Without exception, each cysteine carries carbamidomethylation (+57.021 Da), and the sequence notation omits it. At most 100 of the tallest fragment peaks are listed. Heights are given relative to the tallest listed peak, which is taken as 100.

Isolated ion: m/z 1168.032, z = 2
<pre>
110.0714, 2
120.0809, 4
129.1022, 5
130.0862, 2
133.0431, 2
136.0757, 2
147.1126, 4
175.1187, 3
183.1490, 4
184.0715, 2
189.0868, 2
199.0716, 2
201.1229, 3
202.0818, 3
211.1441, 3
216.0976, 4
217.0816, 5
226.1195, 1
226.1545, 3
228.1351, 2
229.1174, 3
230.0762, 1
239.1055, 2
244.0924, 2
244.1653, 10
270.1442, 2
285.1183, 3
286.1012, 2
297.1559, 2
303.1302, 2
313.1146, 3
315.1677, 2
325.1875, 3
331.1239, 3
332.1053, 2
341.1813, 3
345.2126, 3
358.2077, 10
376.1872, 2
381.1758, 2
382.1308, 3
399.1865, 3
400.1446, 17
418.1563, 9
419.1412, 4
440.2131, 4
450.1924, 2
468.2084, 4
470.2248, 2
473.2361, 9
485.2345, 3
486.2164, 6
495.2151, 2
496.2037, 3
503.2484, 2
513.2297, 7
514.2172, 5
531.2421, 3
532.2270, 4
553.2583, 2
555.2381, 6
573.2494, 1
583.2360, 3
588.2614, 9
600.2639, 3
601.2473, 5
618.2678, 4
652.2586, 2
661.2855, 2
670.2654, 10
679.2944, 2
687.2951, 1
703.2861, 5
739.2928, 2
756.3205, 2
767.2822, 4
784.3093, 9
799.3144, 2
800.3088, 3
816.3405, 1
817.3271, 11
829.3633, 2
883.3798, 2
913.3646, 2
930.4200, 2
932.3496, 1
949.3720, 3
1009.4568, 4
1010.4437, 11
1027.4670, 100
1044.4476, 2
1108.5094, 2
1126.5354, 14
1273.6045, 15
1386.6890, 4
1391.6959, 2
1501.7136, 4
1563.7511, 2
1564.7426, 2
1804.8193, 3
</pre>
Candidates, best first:
  DTNSLSSEDIFVPINDDDNPK 99%
Mods: none | Molecular formula: C98H151N25O41 | Explained intensity: 79% | Backbone bonds with an ion: 18 of 20 | Neutral mass: 2334.049 Da | Order not fixed by the main ion series: D1-T2, S7-E8
Fragment matches:
  120.0809 immonium F
  129.1022 y1-H2O
  130.0862 y1-NH3
  147.1126 y1
  183.1490 int. PI-CO
  184.0715 int. NS-H2O
  189.0868 a2
  199.0716 b2-H2O
  201.1229 int. SL
  202.0818 int. NS
  211.1441 int. PI
  216.0976 int. TN
  217.0816 b2
  226.1545 y2-H2O
  228.1351 int. IN
  229.1174 int. DI
  230.0762 int. ND
  244.1653 y2
  297.1559 int. NSL-H2O
  303.1302 a3
  313.1146 b3-H2O
  315.1677 int. NSL
  325.1875 int. PIN
  331.1239 b3
  332.1053 int. SED
  341.1813 y3-NH3
  358.2077 y3
  376.1872 int. DIF
  400.1446 b4-H2O
  418.1563 b4
  419.1412 int. SSED
  440.2131 int. PIND
  473.2361 y4
  503.2484 a5
  513.2297 b5-H2O
  514.2172 b5-NH3
  531.2421 b5
  555.2381 int. PINDD
  588.2614 y5
  600.2639 b6-H2O
  601.2473 b6-NH3
  618.2678 b6
  670.2654 int. PINDDD
  687.2951 b7-H2O
  703.2861 y6
  799.3144 y7-H2O
  800.3088 y7-NH3
  816.3405 b8-H2O
  817.3271 y7
  930.4200 y8
  932.3496 b9-NH3
  949.3720 b9
  1009.4568 y9-H2O
  1010.4437 y9-NH3
  1027.4670 y9
  1044.4476 b10-H2O
  1126.5354 y10
  1273.6045 y11
  1386.6890 y12
  1501.7136 y13
  1804.8193 y16

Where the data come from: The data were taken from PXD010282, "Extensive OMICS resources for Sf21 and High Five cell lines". Organisms in this study: Spodoptera frugiperda and Trichoplusia ni. Digestion: trypsin. Fragment m/z values are singly charged equivalents where a charge could be assigned, and as recorded otherwise.